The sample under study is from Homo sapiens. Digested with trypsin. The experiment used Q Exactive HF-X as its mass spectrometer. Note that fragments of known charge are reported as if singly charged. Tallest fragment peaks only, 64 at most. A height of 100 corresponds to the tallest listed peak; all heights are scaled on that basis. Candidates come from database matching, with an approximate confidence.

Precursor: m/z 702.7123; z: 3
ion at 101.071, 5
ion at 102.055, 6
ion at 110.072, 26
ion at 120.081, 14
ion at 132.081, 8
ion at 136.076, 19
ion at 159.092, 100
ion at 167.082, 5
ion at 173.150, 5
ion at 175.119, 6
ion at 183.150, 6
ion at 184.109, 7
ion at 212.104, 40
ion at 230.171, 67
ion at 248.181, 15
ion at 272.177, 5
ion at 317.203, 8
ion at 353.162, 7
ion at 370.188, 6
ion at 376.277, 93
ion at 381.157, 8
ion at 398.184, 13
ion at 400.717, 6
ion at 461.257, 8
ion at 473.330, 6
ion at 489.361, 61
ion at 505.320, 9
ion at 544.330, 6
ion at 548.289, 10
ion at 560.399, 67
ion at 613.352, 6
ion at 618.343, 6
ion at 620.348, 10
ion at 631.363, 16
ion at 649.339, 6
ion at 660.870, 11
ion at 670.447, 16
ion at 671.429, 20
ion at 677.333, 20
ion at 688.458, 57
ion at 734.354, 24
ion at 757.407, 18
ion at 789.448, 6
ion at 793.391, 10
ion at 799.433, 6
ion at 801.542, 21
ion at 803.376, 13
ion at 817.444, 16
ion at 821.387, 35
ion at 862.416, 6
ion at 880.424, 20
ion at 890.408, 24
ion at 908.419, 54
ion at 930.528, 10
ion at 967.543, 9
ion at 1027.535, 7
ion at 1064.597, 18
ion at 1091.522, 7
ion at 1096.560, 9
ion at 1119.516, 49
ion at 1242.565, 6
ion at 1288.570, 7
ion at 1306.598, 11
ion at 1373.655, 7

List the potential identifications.
(tmt)-SSGSEGSSPNWLQALK(tmt), probability 0.99

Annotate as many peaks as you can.
376.28 -> y1 | 489.36 -> y2 | 560.40 -> y3 | 688.46 -> y4 | 801.54 -> y5 | 317.20 -> b1 | 461.26 -> b3 | 548.29 -> b4 | 677.33 -> b5 | 734.35 -> b6 | 821.39 -> b7 | 908.42 -> b8 | 1119.52 -> b10 | 670.45 -> y4-18 | 671.43 -> y4-17 | 803.38 -> b7-18 | 890.41 -> b8-18 | 1288.57 -> b11-17 | 649.34 -> a5 | 793.39 -> a7 | 880.42 -> a8 | 1091.52 -> a10 | 184.11 -> internal PN-28 | 212.10 -> internal PN | 398.18 -> internal PNW | 101.07 -> imm(Q) | 102.06 -> imm(E) | 159.09 -> imm(W) | 230.17 -> cleaved tag